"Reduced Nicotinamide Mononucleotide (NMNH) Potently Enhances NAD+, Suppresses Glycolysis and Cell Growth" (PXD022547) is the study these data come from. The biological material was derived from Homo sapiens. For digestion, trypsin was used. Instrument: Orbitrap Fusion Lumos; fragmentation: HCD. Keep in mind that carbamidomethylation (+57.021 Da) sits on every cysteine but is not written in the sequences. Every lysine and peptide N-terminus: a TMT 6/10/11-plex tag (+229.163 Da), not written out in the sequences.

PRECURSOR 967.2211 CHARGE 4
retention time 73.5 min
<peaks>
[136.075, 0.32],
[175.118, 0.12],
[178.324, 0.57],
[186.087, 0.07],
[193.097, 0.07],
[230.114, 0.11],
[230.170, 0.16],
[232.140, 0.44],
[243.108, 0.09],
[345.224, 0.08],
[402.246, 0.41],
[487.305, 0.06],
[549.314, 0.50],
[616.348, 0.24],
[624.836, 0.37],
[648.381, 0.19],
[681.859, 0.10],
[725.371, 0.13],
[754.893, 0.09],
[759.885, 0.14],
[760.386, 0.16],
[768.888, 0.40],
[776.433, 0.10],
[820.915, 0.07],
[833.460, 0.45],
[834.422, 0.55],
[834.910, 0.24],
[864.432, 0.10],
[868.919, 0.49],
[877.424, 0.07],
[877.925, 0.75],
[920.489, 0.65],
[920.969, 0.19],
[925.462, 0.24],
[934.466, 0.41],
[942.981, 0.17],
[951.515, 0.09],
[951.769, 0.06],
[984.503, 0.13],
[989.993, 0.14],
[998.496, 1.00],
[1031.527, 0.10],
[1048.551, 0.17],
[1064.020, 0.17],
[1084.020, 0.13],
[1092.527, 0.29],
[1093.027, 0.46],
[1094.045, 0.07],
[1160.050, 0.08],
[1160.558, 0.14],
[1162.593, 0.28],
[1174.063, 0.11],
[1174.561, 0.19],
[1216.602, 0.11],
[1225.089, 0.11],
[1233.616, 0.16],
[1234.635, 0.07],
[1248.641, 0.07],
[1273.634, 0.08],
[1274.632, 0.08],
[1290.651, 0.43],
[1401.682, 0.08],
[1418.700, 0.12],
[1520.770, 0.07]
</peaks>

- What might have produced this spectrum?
  * LGTDKCDNSSMSLQMGYTQGANQSGQVFGLGR (high)

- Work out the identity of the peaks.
  136.075 → imm(Y)
175.118 → y1
186.087 → internal-QG
230.114 → internal-TQ
230.170 → intact tag
232.140 → y2
243.108 → internal-NQ
345.224 → y3
402.246 → y4
487.305 → b5++
549.314 → y5
616.348 → b4
624.836 → b7++
648.381 → y6
681.859 → b8++
725.371 → b9++
759.885 → b10-H2O++
760.386 → y15++
768.888 → b10++
776.433 → y7
833.460 → y8
868.919 → b12-H2O++
877.925 → b12++
920.489 → y9
925.462 → b13-H2O++
934.466 → b13++
989.993 → b14-NH3++
998.496 → b14++
1031.527 → y10-NH3
1048.551 → y10
1064.020 → b15++
1084.020 → b16-NH3++
1092.527 → b16++
1093.027 → b16++ isotope
1162.593 → y11
1174.063 → b17++
1174.561 → b17++ isotope
1216.602 → y12-NH3
1273.634 → y13-NH3
1274.632 → y13-NH3 isotope
1290.651 → y13
1401.682 → y14-NH3
1418.700 → y14

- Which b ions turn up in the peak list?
  b4, b5, b7, b8, b9, b10, b12, b13, b14, b15, b16 and b17.

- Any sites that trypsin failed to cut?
  1, C-terminal to K5.

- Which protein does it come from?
  Calponin-2 (CNN2, Q99439), residues 235 to 266.

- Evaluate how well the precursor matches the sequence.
  With a calculated m/z of 967.2222, the error comes to -1.2 ppm.